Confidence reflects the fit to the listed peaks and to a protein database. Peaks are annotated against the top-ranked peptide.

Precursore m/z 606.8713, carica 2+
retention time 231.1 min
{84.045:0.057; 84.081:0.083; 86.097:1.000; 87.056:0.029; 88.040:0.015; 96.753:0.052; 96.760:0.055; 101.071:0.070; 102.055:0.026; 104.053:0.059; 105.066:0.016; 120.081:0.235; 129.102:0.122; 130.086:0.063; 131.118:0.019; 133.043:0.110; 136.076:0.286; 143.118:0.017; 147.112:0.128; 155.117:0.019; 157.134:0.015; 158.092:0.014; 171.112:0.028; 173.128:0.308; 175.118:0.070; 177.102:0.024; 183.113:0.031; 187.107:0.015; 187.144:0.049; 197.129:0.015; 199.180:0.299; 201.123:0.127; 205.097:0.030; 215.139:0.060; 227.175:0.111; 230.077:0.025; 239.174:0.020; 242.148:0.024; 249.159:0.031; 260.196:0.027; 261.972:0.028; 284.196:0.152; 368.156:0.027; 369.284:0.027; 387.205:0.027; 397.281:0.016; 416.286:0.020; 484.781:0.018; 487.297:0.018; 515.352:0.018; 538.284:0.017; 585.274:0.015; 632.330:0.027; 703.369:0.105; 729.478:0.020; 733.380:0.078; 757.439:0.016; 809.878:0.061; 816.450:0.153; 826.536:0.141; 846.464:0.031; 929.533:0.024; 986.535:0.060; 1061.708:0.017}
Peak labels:
  175.118 y1+
  487.297 y4+
  703.369 y6+
  816.450 y7+
  929.533 y8+
  171.112 b2+
  284.196 b3+
  397.281 b4+
  158.092 y1-NH3+
  143.118 a2+
  369.284 a4+
  84.045 immonium Q-NH3
  86.097 immonium L/I
  88.040 immonium D
  101.071 immonium Q
Best match: IGLIITDAQLR
How sure: very strong
Mods: none
Molecular formula: C54H97N15O16
Calculated monoisotopic mass: 1211.7238 Da
Precursor mass error: +3.5 ppm
Matched intensity: 36%
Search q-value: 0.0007
Protein match: ANK_REP_REGION domain-containing protein (TRIADDRAFT_60399, B3S843)
Position in protein: 457-467
Precursor neutral mass: 1211.728 Da

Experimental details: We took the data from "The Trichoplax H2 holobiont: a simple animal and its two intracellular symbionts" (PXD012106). Sample origin: Trichoplax sp. H2. Digestion enzyme: trypsin. Tandem mass spectra were obtained on Q Exactive by means of HCD fragmentation.